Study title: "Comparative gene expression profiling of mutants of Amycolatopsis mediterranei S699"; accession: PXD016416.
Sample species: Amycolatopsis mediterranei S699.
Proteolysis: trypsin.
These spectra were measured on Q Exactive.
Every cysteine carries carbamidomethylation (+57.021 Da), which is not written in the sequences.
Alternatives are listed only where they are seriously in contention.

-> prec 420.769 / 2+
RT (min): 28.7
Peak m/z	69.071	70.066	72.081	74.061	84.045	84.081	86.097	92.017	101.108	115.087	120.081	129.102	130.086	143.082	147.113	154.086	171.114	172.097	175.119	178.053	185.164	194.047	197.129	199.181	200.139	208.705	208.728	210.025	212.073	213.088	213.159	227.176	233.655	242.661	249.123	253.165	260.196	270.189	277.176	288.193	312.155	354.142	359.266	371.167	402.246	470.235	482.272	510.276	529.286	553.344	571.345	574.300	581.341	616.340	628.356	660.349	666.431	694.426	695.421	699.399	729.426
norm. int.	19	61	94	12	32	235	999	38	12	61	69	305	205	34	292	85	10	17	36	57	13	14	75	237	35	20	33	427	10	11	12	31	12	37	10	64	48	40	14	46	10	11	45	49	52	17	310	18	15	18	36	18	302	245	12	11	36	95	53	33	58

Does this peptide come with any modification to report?
No.

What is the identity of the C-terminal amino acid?
K = lysine.

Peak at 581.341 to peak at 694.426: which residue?
A difference of 113.085 is observed; it matches leucine or isoleucine (L/I), residue mass 113.084.

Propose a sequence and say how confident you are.
LRPDVLK (0.85)

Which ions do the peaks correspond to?
70.066 imm(P), 72.081 imm(V), 84.081 imm(K-NH3), 86.097 imm(L/I), 101.108 imm(K), 129.102 y1-H2O, 130.086 y1-NH3, 147.113 y1, 185.164 internal-VL-CO, 213.088 internal-PD, 213.159 internal-VL, 253.165 b2-NH3, 260.196 y2, 270.189 b2, 312.155 internal-PDV, 359.266 y3, 482.272 b4, 553.344 a5, 571.345 y5, 581.341 b5, 666.431 a6, 694.426 b6

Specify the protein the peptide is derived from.
Fructose-bisphosphate aldolase (RAM_46720, A0A9R0P7S0), residues 222 to 228.

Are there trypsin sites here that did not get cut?
No site was missed.